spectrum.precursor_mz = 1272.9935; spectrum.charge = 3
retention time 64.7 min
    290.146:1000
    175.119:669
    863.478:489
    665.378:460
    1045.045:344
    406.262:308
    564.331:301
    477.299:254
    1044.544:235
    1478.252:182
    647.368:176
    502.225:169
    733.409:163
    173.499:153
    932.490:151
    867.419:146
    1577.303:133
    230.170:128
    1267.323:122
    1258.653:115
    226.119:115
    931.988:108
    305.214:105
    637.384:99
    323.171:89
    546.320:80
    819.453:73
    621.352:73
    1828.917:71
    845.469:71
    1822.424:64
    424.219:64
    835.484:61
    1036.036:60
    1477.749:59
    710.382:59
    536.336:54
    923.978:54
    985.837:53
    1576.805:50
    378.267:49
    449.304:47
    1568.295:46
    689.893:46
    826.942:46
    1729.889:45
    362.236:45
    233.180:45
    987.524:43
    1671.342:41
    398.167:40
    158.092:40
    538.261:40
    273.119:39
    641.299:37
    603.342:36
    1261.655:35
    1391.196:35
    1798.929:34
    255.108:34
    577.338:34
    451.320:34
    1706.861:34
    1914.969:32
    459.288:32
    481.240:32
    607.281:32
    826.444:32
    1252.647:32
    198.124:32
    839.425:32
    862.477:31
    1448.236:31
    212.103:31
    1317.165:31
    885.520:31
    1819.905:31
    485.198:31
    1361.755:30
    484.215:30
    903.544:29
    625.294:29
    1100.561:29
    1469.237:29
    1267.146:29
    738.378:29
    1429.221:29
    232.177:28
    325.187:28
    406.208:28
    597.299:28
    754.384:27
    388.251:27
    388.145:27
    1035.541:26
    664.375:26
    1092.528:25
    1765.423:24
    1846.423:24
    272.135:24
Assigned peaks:
175.119  y1 +R
290.146  y2 +D
502.225  y4 +PD
577.338  y10 2+
689.893  y12 2+ +PQ
733.409  y13 2+ +S
826.444  y15 2+ +GE
931.988  y17 2+ +PN
1044.544  y19 2+ +PQ
1429.221  y27 2+
1477.749  y28 2+ +P
1576.805  y30 2+ +PT
406.262  b1 +[+304.2071]-T
477.299  b2 +A
564.331  b3 +S
665.378  b4 +T
863.478  b6 +PT
1729.889  b15
158.092  y1-NH3
272.135  y2-H2O
273.119  y2-NH3
388.145  y3-NH3
484.215  y4-H2O
485.198  y4-NH3
641.299  y5-NH3
754.384  y6-NH3
1361.755  y12-NH3
1035.541  y19-H2O 2+
1036.036  y19-NH3 2+
1100.561  y20-NH3 2+
1469.237  y28-NH3 2+
1568.295  y30-NH3 2+
459.288  b2-H2O
546.320  b3-H2O
647.368  b4-H2O
845.469  b6-H2O
378.267  a1
449.304  a2
536.336  a3
637.384  a4
835.484  a6
1267.323  precursor-NH3 3+
198.124  int. PQ-CO
212.103  int. PN
226.119  int. PQ
323.171  int. PPQ
325.187  int. PQV
398.167  int. PNGE
424.219  int. TPPQ
481.240  int. PPQTG
538.261  int. PPQTGG
305.214  intact tag
826.942  y15 2+ 13C
932.490  y17 2+ 13C
1045.045  y19 2+ 13C
1478.252  y28 2+ 13C
1577.303  y30 2+ 13C
Top hit: [+304.2071]-TASTPTPPQTGGSLEPQPNGESPQVAVIIRPDDR - strong
Theoretical neutral mass: 3815.9614 Da | Precursor mass error: -0.7 ppm | Bonds covered: 15 of 33 | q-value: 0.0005 | Observed mass: 3815.959 Da | Stretches of unproven order: P5-T6, P8-E15, P16-Q17, P18-N19, G20-E21, P23-Q24, V25-R30, P31-D32

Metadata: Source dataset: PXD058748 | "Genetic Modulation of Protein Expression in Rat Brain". The sample is from Rattus norvegicus. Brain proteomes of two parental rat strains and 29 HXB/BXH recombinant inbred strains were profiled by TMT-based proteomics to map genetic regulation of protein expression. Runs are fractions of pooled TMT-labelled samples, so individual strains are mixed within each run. Digestion: trypsin. MS/MS on Orbitrap Fusion, fragmentation by HCD.